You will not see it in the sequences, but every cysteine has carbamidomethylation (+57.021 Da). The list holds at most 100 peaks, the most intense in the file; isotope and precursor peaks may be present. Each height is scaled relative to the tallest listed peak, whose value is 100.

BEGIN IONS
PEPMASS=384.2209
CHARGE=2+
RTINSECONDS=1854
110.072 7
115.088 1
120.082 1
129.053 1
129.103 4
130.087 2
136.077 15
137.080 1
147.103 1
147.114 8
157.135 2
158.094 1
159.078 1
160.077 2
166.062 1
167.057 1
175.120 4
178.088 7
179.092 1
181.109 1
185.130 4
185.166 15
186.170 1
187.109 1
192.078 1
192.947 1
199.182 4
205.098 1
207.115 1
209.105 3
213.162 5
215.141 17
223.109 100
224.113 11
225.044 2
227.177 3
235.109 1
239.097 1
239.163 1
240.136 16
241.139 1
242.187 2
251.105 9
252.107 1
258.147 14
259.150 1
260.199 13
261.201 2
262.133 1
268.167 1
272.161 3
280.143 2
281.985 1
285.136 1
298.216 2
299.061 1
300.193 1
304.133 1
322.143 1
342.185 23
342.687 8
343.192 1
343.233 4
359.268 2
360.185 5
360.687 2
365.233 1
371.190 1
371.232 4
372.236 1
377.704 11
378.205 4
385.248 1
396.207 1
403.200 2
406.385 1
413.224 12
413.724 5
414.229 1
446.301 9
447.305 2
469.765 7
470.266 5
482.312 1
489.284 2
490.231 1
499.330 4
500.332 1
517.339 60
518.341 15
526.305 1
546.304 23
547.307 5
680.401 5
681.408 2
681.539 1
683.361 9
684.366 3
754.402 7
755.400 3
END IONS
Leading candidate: SYASVIK [high, 99%]
Mods: none
Molecular formula: C35H58N8O11
Calculated monoisotopic mass: 766.4225 Da
Bonds covered: 6 of 6
From protein: CTP synthase 1 (CTPS1, P17812)
Protein positions: 313-319
Stretches of unproven order: none
Marked peaks: y1-H2O = 129.103; y1-NH3 = 130.087; immonium Y = 136.077; immonium Y 13C = 137.080; y1 = 147.114; internal AS = 159.078; internal VI-CO = 185.166; internal VI-CO 13C = 186.170; internal SV = 187.109; internal YA-CO = 207.115; internal VI = 213.162; y4-NH3^2 = 215.141; a2 = 223.109; a2 13C = 224.113; internal YA = 235.109; internal ASV-H2O = 240.136; internal ASV-H2O 13C = 241.139; y2-H2O = 242.187; b2 = 251.105; b2 13C = 252.107; internal ASV = 258.147; internal ASV 13C = 259.150; y2 = 260.199; y2 13C = 261.201; internal SVI = 300.193; b3-H2O = 304.133; b3 = 322.143; y3 = 359.268; internal ASVI = 371.232; internal ASVI 13C = 372.236; y4 = 446.301; y4 13C = 447.305; b5-H2O = 490.231; y5-H2O = 499.330; y5-H2O 13C = 500.332; y5 = 517.339; y5 13C = 518.341; y6 = 680.401; y6 13C = 681.408

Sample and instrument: Source species: Homo sapiens. Fragmentation used: HCD.